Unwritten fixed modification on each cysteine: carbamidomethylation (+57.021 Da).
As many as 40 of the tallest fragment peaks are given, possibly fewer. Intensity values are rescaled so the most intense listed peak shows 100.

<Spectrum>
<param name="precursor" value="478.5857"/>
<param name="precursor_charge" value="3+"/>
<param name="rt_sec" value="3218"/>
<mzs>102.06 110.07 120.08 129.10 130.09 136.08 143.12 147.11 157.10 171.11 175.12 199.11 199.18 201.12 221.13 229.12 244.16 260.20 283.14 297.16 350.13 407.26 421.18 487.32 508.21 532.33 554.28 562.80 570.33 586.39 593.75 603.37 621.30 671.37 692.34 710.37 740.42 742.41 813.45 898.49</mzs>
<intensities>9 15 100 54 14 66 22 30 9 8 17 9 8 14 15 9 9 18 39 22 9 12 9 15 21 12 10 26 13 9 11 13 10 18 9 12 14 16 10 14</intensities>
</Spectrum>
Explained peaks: y1 +K 147.11; y2 +I 260.20; y3 +F 407.26; y4 +Y 570.33; y5 +T 671.37; y6 +A 742.41; y7 +A 813.45; b5 508.21; b6 +I 621.30; b7 +A 692.34; y1-18 129.10; y1-17 130.09; a2 157.10; internal DI-28 201.12; internal DI 229.12; internal PAHD 421.18; immonium H 110.07; immonium F 120.08; immonium Y 136.08
Match: SPAHDIAATYFIK
P(correct): 99%
Modifications: none; Elemental formula: C67H100N16O19; Precursor error: +0.1 ppm; Bond coverage: 8 of 12

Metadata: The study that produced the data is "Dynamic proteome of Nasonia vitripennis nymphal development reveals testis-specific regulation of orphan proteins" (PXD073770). Sample from Nasonia vitripennis. The peptides result from digestion with trypsin. The mass spectrometer was Q Exactive HF.